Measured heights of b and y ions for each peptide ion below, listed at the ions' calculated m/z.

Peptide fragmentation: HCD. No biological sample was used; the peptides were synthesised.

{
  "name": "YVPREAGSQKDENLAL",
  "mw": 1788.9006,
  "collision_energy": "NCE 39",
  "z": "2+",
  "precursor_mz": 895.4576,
  "msms": {"132.102": [11, "y1"],"203.139": [14, "y2"],"263.139": [58, "b2"],"516.293": [23, "b4"],"558.793": [4, "b10^2+"],"616.307": [56, "b11^2+"],"645.336": [21, "b5"],"680.828": [49, "b12^2+"],"716.373": [24, "b6"],"737.850": [20, "b13^2+"],"773.394": [28, "b7"],"794.392": [6, "b14^2+"],"860.426": [36, "b8"],"988.485": [100, "b9"],"1116.580": [34, "b10"],"1231.607": [52, "b11"],"1360.649": [8, "b12"],"1474.692": [11, "b13"],"1527.776": [11, "y14"]}
}

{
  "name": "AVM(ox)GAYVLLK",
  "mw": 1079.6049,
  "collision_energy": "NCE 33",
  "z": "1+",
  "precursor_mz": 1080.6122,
  "msms": {"147.113": [10, "y1"],"171.113": [7, "b2"],"260.197": [14, "y2"],"318.148": [18, "b3"],"373.281": [36, "y3"],"375.170": [29, "b4"],"446.207": [83, "b5"],"472.349": [41, "y4"],"609.270": [100, "b6"],"635.413": [37, "y5"],"706.450": [5, "y6"],"708.339": [69, "b7"],"763.471": [17, "y7"],"821.423": [39, "b8"],"910.507": [15, "y8"],"934.507": [14, "b9"]}
}

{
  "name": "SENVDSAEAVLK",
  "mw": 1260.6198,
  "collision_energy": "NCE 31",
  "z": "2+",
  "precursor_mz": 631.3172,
  "msms": {"147.113": [11, "y1"],"217.082": [51, "b2"],"260.197": [17, "y2"],"331.125": [35, "b3"],"359.265": [8, "y3"],"430.193": [7, "b4"],"430.302": [14, "y4"],"559.345": [11, "y5"],"630.382": [15, "y6"],"717.414": [38, "y7"],"832.441": [100, "y8"],"903.369": [1, "b9"],"931.509": [28, "y9"],"1045.552": [22, "y10"]}
}

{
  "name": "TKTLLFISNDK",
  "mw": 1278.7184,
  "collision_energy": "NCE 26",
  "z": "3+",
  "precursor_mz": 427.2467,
  "msms": {"147.113": [5, "y1"],"222.644": [1, "b4^2+"],"230.150": [5, "b2"],"232.111": [1, "y4^2+"],"262.140": [11, "y2"],"279.186": [1, "b5^2+"],"288.653": [7, "y5^2+"],"331.198": [2, "b3"],"352.721": [1, "b6^2+"],"362.187": [4, "y6^2+"],"376.183": [10, "y3"],"444.282": [19, "b4"],"452.779": [1, "b8^2+"],"463.215": [100, "y4"],"557.366": [23, "b5"],"576.299": [58, "y5"],"589.843": [1, "y10^2+"],"704.434": [18, "b6"],"723.367": [23, "y6"],"817.518": [1, "b7"],"836.451": [1, "y7"]}
}

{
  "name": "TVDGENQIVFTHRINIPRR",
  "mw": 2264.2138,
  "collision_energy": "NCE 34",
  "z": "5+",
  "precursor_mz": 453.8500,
  "msms": {"175.119": [47, "y1"],"201.123": [23, "b2"],"214.640": [2, "y3^2+"],"328.204": [1, "y5^2+"],"354.553": [3, "y8^3+"],"373.172": [4, "b4"],"384.746": [2, "y6^2+"],"388.235": [7, "y9^3+"],"428.273": [8, "y3"],"437.258": [56, "y10^3+"],"462.796": [2, "y7^2+"],"470.281": [100, "y11^3+"],"502.214": [3, "b5"],"507.976": [20, "y12^3+"],"531.326": [7, "y8^2+"],"581.849": [23, "y9^2+"],"655.384": [30, "y10^2+"],"689.040": [2, "y17^3+"],"704.918": [14, "y11^2+"],"761.460": [2, "y12^2+"]}
}

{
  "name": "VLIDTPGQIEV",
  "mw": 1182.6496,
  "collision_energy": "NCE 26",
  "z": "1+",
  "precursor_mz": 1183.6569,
  "msms": {"542.318": [5, "b5"],"642.346": [100, "y6"],"743.393": [18, "y7"],"824.451": [19, "b8"],"858.420": [5, "y8"],"937.535": [30, "b9"],"1066.578": [9, "b10"]}
}

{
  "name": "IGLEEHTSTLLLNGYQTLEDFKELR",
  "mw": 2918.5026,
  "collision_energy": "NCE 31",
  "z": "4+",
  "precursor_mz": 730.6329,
  "msms": {"171.113": [18, "b2"],"175.119": [22, "y1"],"284.197": [4, "b3"],"288.203": [49, "y2"],"346.708": [11, "y5^2+"],"390.698": [2, "b7^2+"],"413.239": [3, "b4"],"417.246": [21, "y3"],"434.214": [2, "b8^2+"],"468.743": [6, "y7^2+"],"484.738": [15, "b9^2+"],"525.285": [6, "y8^2+"],"538.270": [3, "y13^3+"],"541.280": [24, "b10^2+"],"542.282": [4, "b5"],"545.341": [13, "y4"],"575.809": [27, "y9^2+"],"597.822": [12, "b11^2+"],"639.838": [27, "y10^2+"],"651.354": [5, "y16^3+"],"654.364": [3, "b12^2+"],"679.341": [10, "b6"],"692.409": [34, "y5"],"711.385": [2, "b13^2+"],"721.370": [22, "y11^2+"],"739.896": [4, "b14^2+"],"749.880": [75, "y12^2+"],"780.389": [15, "b7"],"793.417": [3, "y20^3+"],"806.902": [100, "y13^2+"],"821.428": [43, "b15^2+"],"863.444": [56, "y14^2+"],"867.421": [8, "b8"],"879.445": [2, "y22^3+"],"917.140": [3, "y23^3+"],"919.986": [20, "y15^2+"],"936.479": [85, "y7"],"968.468": [55, "b9"],"976.528": [3, "y16^2+"],"1027.052": [2, "y17^2+"],"1049.563": [39, "y8"],"1070.568": [2, "y18^2+"],"1081.552": [71, "b10"],"1121.092": [2, "y19^2+"],"1150.610": [66, "y9"],"1189.621": [2, "y20^2+"],"1194.636": [47, "b11"],"1278.669": [26, "y10"],"1307.721": [5, "b12"],"1441.732": [3, "y11"],"1498.754": [5, "y12"],"1612.797": [4, "y13"]}
}

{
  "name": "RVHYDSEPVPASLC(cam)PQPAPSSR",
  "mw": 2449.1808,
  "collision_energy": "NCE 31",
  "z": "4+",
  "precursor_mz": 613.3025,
  "msms": {"175.119": [4, "y1"],"223.622": [2, "y4^2+"],"307.666": [4, "y6^2+"],"336.167": [3, "b5^2+"],"379.683": [2, "b6^2+"],"393.236": [3, "b3"],"420.222": [12, "y8^2+"],"444.204": [9, "b7^2+"],"446.236": [14, "y4"],"492.730": [40, "b8^2+"],"500.237": [5, "y9^2+"],"517.273": [4, "y5"],"542.265": [22, "b9^2+"],"556.299": [2, "b4"],"556.779": [2, "y10^2+"],"590.791": [5, "b10^2+"],"600.296": [1, "y11^2+"],"614.326": [100, "y6"],"626.309": [8, "b11^2+"],"669.826": [9, "b12^2+"],"671.326": [6, "b5"],"684.340": [5, "y13^2+"],"726.367": [5, "b13^2+"],"732.344": [1, "y20^3+"],"742.384": [3, "y7"],"758.358": [1, "b6"],"759.364": [1, "b21^3+"],"806.383": [5, "b14^2+"],"839.437": [40, "y8"],"887.401": [14, "b7"],"999.468": [4, "y9"],"1083.522": [34, "b9"],"1112.552": [1, "y10"],"1199.584": [1, "y11"],"1338.644": [1, "b12"],"1451.728": [1, "b13"]}
}

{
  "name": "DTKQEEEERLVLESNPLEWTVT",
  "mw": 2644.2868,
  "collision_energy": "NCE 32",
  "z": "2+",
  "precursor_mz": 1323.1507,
  "msms": {"120.066": [1, "y1"],"217.082": [3, "b2"],"219.134": [15, "y2"],"320.182": [9, "y3"],"345.177": [11, "b3"],"473.235": [20, "b4"],"506.261": [28, "y4"],"602.278": [16, "b5"],"635.304": [5, "y5"],"679.333": [4, "b11^2+"],"731.321": [8, "b6"],"735.875": [8, "b12^2+"],"800.397": [14, "b13^2+"],"843.913": [13, "b14^2+"],"845.440": [43, "y7"],"860.363": [7, "b7"],"900.934": [53, "b15^2+"],"949.461": [29, "b16^2+"],"959.483": [3, "y8"],"989.406": [5, "b8"],"1006.003": [32, "b17^2+"],"1070.524": [100, "b18^2+"],"1145.507": [11, "b9"],"1163.563": [32, "b19^2+"],"1214.087": [27, "b20^2+"],"1258.591": [10, "b10"],"1263.622": [13, "b21^2+"],"1265.637": [3, "y21^2+"],"1357.659": [27, "b11"],"1470.743": [7, "b12"]}
}

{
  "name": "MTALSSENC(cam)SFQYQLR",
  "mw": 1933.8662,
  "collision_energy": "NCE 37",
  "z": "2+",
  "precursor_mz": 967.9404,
  "msms": {"175.119": [100, "y1"],"233.095": [68, "b2"],"288.203": [37, "y2"],"304.133": [59, "b3"],"579.325": [53, "y4"],"941.484": [59, "y7"],"1101.515": [60, "y8"],"1215.557": [49, "y9"],"1431.632": [48, "y11"],"1518.664": [80, "y12"]}
}

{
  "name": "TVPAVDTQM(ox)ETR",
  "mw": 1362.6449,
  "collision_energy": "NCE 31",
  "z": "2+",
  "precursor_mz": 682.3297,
  "msms": {"175.119": [5, "y1"],"201.123": [7, "b2"],"276.167": [5, "y2"],"552.245": [5, "y4"],"582.272": [100, "y10^2+"],"680.303": [5, "y5"],"781.351": [9, "y6"],"896.378": [20, "y7"],"995.446": [18, "y8"],"1066.483": [10, "y9"],"1163.536": [16, "y10"]}
}

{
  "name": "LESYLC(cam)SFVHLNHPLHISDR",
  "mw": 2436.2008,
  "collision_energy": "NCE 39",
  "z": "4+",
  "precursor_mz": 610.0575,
  "msms": {"175.119": [73, "y1"],"243.134": [71, "b2"],"290.146": [5, "y2"],"314.164": [31, "y5^2+"],"330.166": [12, "b3"],"377.178": [30, "y3"],"419.233": [24, "y7^2+"],"446.906": [5, "y11^3+"],"487.762": [7, "y8^2+"],"490.262": [36, "y4"],"528.951": [3, "y13^3+"],"544.783": [7, "y9^2+"],"557.962": [3, "y14^3+"],"601.325": [17, "y10^2+"],"611.306": [14, "y15^3+"],"627.321": [43, "y5"],"669.855": [50, "y11^2+"],"719.389": [19, "y12^2+"],"740.405": [16, "y6"],"792.923": [11, "y13^2+"],"836.439": [27, "y14^2+"],"837.458": [100, "y7"],"916.455": [25, "y15^2+"],"972.997": [11, "y16^2+"],"974.517": [24, "y8"],"1054.528": [3, "y17^2+"],"1088.560": [37, "y9"],"1201.644": [22, "y10"],"1338.703": [16, "y11"]}
}

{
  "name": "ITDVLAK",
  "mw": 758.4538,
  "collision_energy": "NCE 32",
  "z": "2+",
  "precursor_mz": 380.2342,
  "msms": {"147.113": [29, "y1"],"215.139": [28, "b2"],"218.150": [48, "y2"],"330.166": [1, "b3"],"331.234": [41, "y3"],"429.234": [2, "b4"],"545.329": [100, "y5"]}
}

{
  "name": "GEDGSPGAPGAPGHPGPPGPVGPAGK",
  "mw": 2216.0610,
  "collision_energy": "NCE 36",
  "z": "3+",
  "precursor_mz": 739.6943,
  "msms": {"147.113": [4, "y1"],"187.071": [28, "b2"],"204.134": [19, "y2"],"275.171": [5, "y3"],"302.098": [15, "b3"],"359.120": [4, "b4"],"372.224": [22, "y4"],"390.224": [3, "y9^2+"],"429.246": [43, "y5"],"438.751": [27, "y10^2+"],"446.152": [7, "b5"],"467.261": [1, "y11^2+"],"515.788": [13, "y12^2+"],"528.314": [3, "y6"],"584.317": [3, "y13^2+"],"625.367": [14, "y7"],"661.354": [32, "y15^2+"],"682.388": [12, "y8"],"696.873": [6, "y16^2+"],"725.383": [7, "y17^2+"],"773.910": [64, "y18^2+"],"779.441": [26, "y9"],"809.428": [5, "y19^2+"],"837.939": [5, "y20^2+"],"876.494": [50, "y10"],"886.466": [15, "y21^2+"],"933.515": [19, "y11"],"1030.568": [100, "y12"],"1167.627": [3, "y13"],"1224.648": [3, "y14"],"1321.701": [21, "y15"],"1392.738": [1, "y16"],"1449.760": [3, "y17"],"1546.812": [3, "y18"]}
}